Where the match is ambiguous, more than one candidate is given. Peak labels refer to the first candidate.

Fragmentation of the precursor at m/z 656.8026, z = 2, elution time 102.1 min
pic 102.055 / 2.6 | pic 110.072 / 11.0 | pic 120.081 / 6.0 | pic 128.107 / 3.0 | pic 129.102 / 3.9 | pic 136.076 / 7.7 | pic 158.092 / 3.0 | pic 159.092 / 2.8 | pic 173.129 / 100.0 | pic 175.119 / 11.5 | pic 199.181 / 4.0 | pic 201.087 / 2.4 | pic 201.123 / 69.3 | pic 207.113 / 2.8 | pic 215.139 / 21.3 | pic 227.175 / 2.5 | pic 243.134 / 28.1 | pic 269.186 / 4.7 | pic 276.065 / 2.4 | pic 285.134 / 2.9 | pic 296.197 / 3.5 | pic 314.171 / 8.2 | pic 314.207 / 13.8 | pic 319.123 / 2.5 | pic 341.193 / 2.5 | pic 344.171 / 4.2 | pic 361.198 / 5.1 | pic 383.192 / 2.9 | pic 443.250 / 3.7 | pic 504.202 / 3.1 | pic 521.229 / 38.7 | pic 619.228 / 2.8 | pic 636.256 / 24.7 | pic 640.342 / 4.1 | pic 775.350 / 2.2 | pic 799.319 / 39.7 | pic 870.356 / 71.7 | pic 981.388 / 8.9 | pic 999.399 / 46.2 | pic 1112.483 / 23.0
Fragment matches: 173.129 (a2), 870.356 (y6), 201.123 (b2), 999.399 (y7), 799.319 (y5), 521.229 (y3), 243.134 (int. LE), 636.256 (y4), 1112.483 (y8), 215.139 (int. LE-28), 314.207 (b3), 175.119 (y1), 981.388 (y7-18), 314.171 (int. LEA), 136.076 (immonium Y), 361.198 (y2), 344.171 (y2-17), 199.181 (int. LL-28), 443.250 (b4), 296.197 (b3-18), 504.202 (y3-17), 158.092 (y1-17), 619.228 (y4-17), 159.092 (immonium W), 102.055 (immonium E), 227.175 (int. LL), 276.065 (int. DC(+57.02)), 201.087 (int. EA)
Candidate peptides:
* SLLEAYDC(+57.02)WR [99%]
PTMs: carbamidomethylation on C8
Monoisotopic mass: 1311.5918 Da
Error: -0.9 ppm
Share of listed intensity explained: 92%
Measured neutral mass: 1311.591 Da

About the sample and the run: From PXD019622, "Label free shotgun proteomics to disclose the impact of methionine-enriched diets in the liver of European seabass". Organism: Dicentrarchus labrax. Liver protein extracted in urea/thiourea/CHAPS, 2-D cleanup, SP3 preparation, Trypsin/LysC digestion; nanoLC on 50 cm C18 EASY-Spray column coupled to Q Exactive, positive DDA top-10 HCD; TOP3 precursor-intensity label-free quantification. Experimental condition: material: liver; time: 85 days of feeding. Protease for the digest: trypsin. Tandem mass spectra were obtained on Q Exactive.